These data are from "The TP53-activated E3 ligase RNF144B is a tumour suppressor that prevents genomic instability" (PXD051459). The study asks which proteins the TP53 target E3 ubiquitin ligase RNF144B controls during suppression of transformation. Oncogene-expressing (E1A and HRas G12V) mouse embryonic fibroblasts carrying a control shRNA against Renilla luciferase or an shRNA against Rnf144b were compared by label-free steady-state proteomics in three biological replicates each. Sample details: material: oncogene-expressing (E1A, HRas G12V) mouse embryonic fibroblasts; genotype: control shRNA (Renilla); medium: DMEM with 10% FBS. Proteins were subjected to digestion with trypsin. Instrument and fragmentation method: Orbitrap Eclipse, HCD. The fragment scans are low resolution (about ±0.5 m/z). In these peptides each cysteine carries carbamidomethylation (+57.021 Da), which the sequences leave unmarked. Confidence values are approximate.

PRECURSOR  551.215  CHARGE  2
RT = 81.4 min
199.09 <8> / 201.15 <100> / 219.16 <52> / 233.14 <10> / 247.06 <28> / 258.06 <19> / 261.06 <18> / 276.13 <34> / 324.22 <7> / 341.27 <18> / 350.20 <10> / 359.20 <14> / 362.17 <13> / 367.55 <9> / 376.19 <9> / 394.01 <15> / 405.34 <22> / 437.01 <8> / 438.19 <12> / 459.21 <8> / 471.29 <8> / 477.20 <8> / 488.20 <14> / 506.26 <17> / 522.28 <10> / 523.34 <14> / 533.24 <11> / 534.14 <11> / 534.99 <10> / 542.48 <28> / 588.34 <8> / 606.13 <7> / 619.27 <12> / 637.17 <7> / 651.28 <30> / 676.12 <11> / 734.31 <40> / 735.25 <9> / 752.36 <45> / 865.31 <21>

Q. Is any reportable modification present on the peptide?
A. No, nothing to report.

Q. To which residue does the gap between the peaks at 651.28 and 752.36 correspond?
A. The two peaks differ by 101.08; this matches threonine (T), residue mass 101.05.

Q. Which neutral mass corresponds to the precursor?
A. Evaluating 2 × (m/z − 1.00728) gives 1100.415 Da.

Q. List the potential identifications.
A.
#1 DMFQETMEA (confidence 0.99)

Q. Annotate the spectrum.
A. 201.15 is y(2)-H2O; 219.16 is y(2) or a(2); 247.06 is b(2); 350.20 is y(3); 376.19 is b(3)-H2O; 522.28 is b(4); 542.48 is prec-H2O++; 651.28 is b(5); 734.31 is b(6)-H2O; 735.25 is b(6)-H2O isotope; 752.36 is b(6); 865.31 is b(7)-H2O

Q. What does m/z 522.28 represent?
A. m/z 522.28: b(4), the first 4 residues (DMFQ), charge 1+.

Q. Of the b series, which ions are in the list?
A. b2, b4, b5 and b6.

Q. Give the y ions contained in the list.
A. y3.

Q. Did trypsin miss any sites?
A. The peptide contains none.